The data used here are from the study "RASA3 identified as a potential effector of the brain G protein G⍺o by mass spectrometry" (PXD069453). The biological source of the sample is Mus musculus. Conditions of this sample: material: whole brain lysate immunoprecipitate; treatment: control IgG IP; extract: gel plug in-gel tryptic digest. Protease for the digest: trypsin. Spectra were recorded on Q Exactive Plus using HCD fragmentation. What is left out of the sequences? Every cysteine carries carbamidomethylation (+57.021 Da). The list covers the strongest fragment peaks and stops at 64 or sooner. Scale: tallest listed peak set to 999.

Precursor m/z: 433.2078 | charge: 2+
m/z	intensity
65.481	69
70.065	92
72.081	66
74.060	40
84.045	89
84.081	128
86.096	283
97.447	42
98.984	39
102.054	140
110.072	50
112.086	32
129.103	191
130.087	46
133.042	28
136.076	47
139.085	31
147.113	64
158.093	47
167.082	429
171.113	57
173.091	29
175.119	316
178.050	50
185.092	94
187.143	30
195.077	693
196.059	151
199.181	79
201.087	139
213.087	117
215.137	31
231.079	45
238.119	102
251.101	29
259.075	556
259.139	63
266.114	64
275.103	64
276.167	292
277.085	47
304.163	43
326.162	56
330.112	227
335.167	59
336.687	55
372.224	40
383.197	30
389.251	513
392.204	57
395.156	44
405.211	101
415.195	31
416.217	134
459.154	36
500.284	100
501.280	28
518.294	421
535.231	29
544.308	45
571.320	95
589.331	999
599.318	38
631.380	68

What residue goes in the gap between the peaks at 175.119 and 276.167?
Taking the difference yields 101.048, in agreement with threonine (T), residue mass 101.048.

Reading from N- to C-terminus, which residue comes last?
Residue: arginine (R).

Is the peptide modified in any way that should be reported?
Yes. Modification(s): oxidation on M2.

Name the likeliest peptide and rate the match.
1) EM[Oxidation]AELTR - 0.99

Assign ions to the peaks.
175.119 → y1
276.167 → y2
389.251 → y3
518.294 → y4
589.331 → y5
277.085 → b2
158.093 → y1-NH3
259.139 → y2-NH3
372.224 → y3-NH3
500.284 → y4-H2O
571.320 → y5-H2O
213.087 → b2-CH4SO
259.075 → b2-H2O
330.112 → b3-H2O
459.154 → b4-H2O
102.054 → a1
173.091 → internal AE-CO
187.143 → internal LT-CO
201.087 → internal AE
215.137 → internal LT
74.060 → immonium T
84.045 → immonium E-H2O
86.096 → immonium L/I
112.086 → immonium R-NH3

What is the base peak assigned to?
The ion y5 accounts for m/z 589.331: the last 5 residues (AELTR), charge 1+.

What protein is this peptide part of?
Spectrin beta chain, non-erythrocytic 1 (Sptbn1, Q62261), residues 833 to 839 (shared; other genes: 1).

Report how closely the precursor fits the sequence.
Theoretical m/z 433.2078; mass error -0.1 ppm.